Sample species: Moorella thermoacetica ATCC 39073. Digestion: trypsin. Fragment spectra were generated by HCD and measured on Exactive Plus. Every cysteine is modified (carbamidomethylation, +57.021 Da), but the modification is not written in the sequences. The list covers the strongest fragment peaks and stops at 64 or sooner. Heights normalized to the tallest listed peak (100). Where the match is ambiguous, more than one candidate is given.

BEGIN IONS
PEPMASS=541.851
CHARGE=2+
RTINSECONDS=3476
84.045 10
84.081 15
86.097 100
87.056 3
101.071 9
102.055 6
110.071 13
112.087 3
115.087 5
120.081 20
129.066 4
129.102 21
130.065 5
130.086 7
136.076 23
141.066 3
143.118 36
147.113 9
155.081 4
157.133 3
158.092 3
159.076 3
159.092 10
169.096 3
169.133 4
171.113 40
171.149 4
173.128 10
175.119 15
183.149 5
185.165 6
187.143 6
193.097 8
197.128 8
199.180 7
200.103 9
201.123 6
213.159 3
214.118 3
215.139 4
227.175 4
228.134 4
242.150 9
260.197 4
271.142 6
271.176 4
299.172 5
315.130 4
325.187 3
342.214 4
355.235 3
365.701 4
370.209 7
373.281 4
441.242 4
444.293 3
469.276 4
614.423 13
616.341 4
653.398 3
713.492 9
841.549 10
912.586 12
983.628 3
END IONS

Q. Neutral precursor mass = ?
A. Mass (neutral) 1081.687 Da, computed as (m/z − 1.00728) × 2.

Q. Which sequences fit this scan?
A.
  VAAGAVAAVLLK | very strong, 99%

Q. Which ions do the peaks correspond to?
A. 84.081 immonium K-NH3, 86.097 immonium L/I, 101.071 int(AG-CO), 129.066 int(AG), 129.102 y1-H2O, 130.086 y1-NH3, 143.118 a2, 147.113 y1, 171.113 b2, 185.165 int(VL-CO), 199.180 int(LL-CO), 200.103 int(AAG), 213.159 int(VL), 227.175 int(LL), 228.134 int(GAV), 242.150 b3, 260.197 y2, 271.142 int(AAGA), 271.176 a4, 299.172 b4, 342.214 a5, 355.235 int(AAVL), 370.209 b5, 373.281 y3, 469.276 b6, 614.423 y6, 713.492 y7, 841.549 y9, 912.586 y10, 983.628 y11

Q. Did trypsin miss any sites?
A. Missed sites: 0.

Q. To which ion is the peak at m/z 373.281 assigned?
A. The m/z 373.281 peak is y3, meaning the last 3 residues (LLK), charge 1+.